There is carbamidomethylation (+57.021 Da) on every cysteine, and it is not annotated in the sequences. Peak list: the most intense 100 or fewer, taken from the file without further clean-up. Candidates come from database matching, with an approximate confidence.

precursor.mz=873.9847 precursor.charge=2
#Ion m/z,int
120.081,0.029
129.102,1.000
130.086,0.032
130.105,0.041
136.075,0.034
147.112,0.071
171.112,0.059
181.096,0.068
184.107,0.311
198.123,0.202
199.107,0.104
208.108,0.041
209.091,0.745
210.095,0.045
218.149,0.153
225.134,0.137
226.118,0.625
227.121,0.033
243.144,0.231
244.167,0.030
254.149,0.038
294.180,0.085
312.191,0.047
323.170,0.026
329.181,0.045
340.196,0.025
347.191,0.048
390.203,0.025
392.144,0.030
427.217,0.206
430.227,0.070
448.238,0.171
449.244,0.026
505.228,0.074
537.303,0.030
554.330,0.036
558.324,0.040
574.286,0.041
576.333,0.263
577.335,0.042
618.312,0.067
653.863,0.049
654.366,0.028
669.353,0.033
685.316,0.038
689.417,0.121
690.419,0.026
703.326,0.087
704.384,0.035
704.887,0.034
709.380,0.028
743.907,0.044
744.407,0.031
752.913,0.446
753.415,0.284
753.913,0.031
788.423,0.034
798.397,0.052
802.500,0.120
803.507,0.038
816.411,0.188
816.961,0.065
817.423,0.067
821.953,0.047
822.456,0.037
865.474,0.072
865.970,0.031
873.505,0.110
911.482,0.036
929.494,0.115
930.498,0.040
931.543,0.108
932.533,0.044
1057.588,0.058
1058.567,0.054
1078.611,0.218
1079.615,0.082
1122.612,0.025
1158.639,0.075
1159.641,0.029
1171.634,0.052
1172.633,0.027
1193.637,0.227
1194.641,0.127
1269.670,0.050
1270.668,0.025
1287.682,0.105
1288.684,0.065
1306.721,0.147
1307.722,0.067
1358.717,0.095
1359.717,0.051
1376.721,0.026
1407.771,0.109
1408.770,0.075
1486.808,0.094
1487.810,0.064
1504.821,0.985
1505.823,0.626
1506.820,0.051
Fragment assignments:
y1+ +K	147.112
y2+ +A	218.149
y3+ +E	347.191
y4+ +T	448.238
y5+ +K	576.333
y6+ +I	689.417
y7+ +L	802.500
y8+ +E	931.543
y9+ +F	1078.611
y10+ +D	1193.637
y11+ +L	1306.721
y11++	653.863
y12+ +T	1407.771
y12++	704.384
y13+ +P	1504.821
y13++	752.913
y14++ +K	816.961
b2+ +NK	243.144
b3+ +P	340.196
b5+ +TL	554.330
b6+ +D	669.353
b10+	1171.634
y1-H2O+	129.102
y1-NH3+	130.086
y3-H2O+	329.181
y4-H2O+	430.227
y5-H2O+	558.324
y13-H2O+	1486.808
y13-H2O++	743.907
b2-H2O+	225.134
b2-NH3+	226.118
b3-NH3+	323.170
b5-NH3+	537.303
p-NH3++	865.474
int PT-CO	171.112
int PT-H2O	181.096
int PT	199.107
int PTL-H2O	294.180
int PTL	312.191
int FEL	390.203
int DFE	392.144
int PTLD	427.217
int LDFE	505.228
int PTLDF	574.286
int PTLDFE	703.326
Imm-F	120.081
y1-H2O+ 13C	130.105
b2-NH3+ 13C	227.121
y4+ 13C	449.244
y5+ 13C	577.335
y11++ 13C	654.366
y6+ 13C	690.419
y12++ 13C	704.887
y13-H2O++ 13C	744.407
y13++ 13C	753.415
y13++ 13C2	753.913
y7+ 13C	803.507
p-NH3++ 13C	865.970
y9+ 13C	1079.615
b10+ 13C	1172.633
y10+ 13C	1194.641
y11+ 13C	1307.722
y12+ 13C	1408.770
y13-H2O+ 13C	1487.810
y13+ 13C	1505.823
y13+ 13C2	1506.820
Likeliest peptide: NKPTLDFELIKTEAK
Conf.: 99%
Alternative assignments: n/a
Elemental formula: C79H131N19O25; Mass error: -0.9 ppm; Explained intensity: 74%; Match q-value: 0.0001

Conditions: The study covers Aedes aegypti and Dengue virus. Proteins were proteolysed with trypsin.